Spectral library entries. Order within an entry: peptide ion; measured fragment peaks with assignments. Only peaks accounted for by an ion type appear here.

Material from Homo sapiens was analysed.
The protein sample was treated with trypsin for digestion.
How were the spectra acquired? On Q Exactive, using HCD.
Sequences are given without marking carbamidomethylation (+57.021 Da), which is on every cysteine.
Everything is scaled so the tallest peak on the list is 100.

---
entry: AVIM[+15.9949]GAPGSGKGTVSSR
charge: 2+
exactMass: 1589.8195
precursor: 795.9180
ms2:
- [143.118, 4, "a2"]
- [171.113, 7, "b2"]
- [175.118, 2, "y1"]
- [205.064, 3, "int(M[+15.9949]G)"]
- [261.127, 5, "int(IM[+15.9949])"]
- [276.101, 5, "int(M[+15.9949]GA)"]
- [284.197, 9, "b3"]
- [318.147, 5, "int(IM[+15.9949]G)"]
- [349.183, 3, "y3"]
- [389.185, 6, "int(IM[+15.9949]GA)"]
- [424.253, 2, "b5-CH4SO"]
- [427.229, 2, "int(PGSGK)"]
- [431.232, 3, "b4"]
- [448.250, 2, "y4"]
- [460.257, 1, "a5"]
- [488.254, 5, "b5"]
- [495.291, 7, "b6-CH4SO"]
- [516.774, 16, "y11^2+"]
- [531.294, 5, "a6"]
- [552.293, 3, "y12^2+"]
- [559.289, 6, "b6"]
- [580.802, 2, "y13^2+"]
- [606.319, 6, "y6"]
- [622.322, 7, "y14-CH4SO^2+"]
- [654.320, 12, "y14^2+"]
- [678.863, 9, "y15-CH4SO^2+"]
- [710.862, 12, "y15^2+"]
- [763.916, 19, "prec-CH4SO^2+"]
- [791.436, 5, "y8"]
- [878.466, 3, "y9"]
- [935.488, 5, "y10"]
- [1014.530, 3, "y11-H2O"]
- [1015.513, 3, "y11-NH3"]
- [1032.541, 100, "y11"]
- [1103.578, 7, "y12"]
- [1160.598, 27, "y13"]
- [1243.634, 7, "y14-CH4SO"]
- [1307.635, 7, "y14"]
- [1420.712, 1, "y15"]
Certainty: very high, 99%